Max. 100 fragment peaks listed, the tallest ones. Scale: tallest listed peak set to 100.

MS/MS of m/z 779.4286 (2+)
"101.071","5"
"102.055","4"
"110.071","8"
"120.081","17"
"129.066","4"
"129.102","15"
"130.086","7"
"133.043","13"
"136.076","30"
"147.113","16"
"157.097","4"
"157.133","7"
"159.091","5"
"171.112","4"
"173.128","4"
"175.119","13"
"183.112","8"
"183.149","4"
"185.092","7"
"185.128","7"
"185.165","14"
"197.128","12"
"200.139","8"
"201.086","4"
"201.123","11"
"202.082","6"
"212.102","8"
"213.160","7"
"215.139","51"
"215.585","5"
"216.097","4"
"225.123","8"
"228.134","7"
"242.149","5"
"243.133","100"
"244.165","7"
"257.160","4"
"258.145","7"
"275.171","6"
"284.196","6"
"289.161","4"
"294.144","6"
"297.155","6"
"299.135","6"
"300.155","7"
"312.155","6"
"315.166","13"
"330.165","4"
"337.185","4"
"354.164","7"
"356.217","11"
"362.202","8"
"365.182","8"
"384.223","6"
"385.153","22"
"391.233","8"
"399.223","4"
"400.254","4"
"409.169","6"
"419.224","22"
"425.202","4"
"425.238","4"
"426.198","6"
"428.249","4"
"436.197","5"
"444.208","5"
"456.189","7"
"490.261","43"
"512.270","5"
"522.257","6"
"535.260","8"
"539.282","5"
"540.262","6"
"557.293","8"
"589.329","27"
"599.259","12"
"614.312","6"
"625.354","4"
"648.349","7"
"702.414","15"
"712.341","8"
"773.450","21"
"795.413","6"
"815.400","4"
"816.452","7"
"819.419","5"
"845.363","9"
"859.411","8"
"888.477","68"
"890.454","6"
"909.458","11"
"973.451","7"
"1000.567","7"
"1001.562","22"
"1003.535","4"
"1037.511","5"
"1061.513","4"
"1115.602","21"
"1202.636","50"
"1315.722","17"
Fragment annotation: y1 at 147.113 | y2 at 275.171 | y3 at 362.202 | y4 at 419.224 | y5 at 490.261 | y6 at 589.329 | y7 at 702.414 | y8 at 773.450 | y9 at 888.477 | y10 at 1001.562 | y11 at 1115.602 | b5 at 557.293 | y1-H2O at 129.102 | y1-NH3 at 130.086 | y2-H2O at 257.160 | y2-NH3 at 258.145 | b4-H2O at 425.238 | b5-H2O at 539.282 | b5-NH3 at 540.262 | a2 at 201.123 | int AGS at 216.097 | int VAG at 228.134 | int ALV at 284.196 | int IDA at 300.155 | int DIT-H2O at 312.155 | int VAGS at 315.166 | int DIT at 330.165 | int DALV at 399.223 | int DITN at 444.208 | immonium Q at 101.071
Leading candidate: IDITNIDALVAGSQK (95%)
Molecular formula: C67H116N18O24 | Theoretical neutral mass: 1556.8410 Da | Bond coverage: 11 of 14 | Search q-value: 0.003 | Measured neutral mass: 1556.843 Da | Residues the ladder does not order: I1-T4

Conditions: Sample details: organism: microbial mat metagenome (Epsilon- and Gammaproteobacteria); material: filamentous microbial biofilm; setting: shallow-water marine gas vent, about 3 m depth; extract: total protein, Laemmli buffer and urea, in-gel trypsin digest; method: label-free nanoLC-MS/MS, C18, Q Exactive HF, data-dependent acquisition. The protease used was trypsin.